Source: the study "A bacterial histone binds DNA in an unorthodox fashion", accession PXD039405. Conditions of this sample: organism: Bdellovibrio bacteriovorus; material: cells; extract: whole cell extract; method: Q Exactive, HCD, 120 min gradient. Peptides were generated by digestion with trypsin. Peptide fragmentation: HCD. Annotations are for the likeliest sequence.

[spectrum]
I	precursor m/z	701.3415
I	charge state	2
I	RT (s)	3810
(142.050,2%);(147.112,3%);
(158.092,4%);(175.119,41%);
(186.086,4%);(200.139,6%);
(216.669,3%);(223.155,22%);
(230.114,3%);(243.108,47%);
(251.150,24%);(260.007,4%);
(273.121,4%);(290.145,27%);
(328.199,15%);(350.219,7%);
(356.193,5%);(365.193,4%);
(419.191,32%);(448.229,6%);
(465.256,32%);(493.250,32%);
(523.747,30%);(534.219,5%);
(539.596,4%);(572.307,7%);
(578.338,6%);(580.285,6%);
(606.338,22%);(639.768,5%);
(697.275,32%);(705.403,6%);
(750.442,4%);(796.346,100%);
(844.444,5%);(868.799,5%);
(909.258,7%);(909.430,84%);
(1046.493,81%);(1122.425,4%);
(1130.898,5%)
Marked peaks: y1 +R 175.119; y2 +D 290.145; y3 +E 419.191; y4 +D 534.219; y5 +Y 697.275; y6 +V 796.346; y7 +I 909.430; y8 +H 1046.493; y8++ 523.747; y9++ +I 580.285; b3 +GAN 243.108; b4 +I 356.193; b5 +H 493.250; b6 +I 606.338; b7 +V 705.403; y1-NH3 158.092; y2-NH3 273.121; a4 328.199; a5 465.256; a6 578.338; internal-AN 186.086; internal-IH-CO 223.155; internal-IH 251.150; internal-HIV 350.219; internal-NIH 365.193
Peptide call: GANIHIVYDEDR
Reliability: 0.99
Calculated mass: 1400.6684 Da
Explained intensity: 90%
Bond coverage: 9 of 11
Taxon: Bdellovibrio bacteriovorus
Measured neutral mass: 1400.668 Da
Stretches of unproven order: G1-N3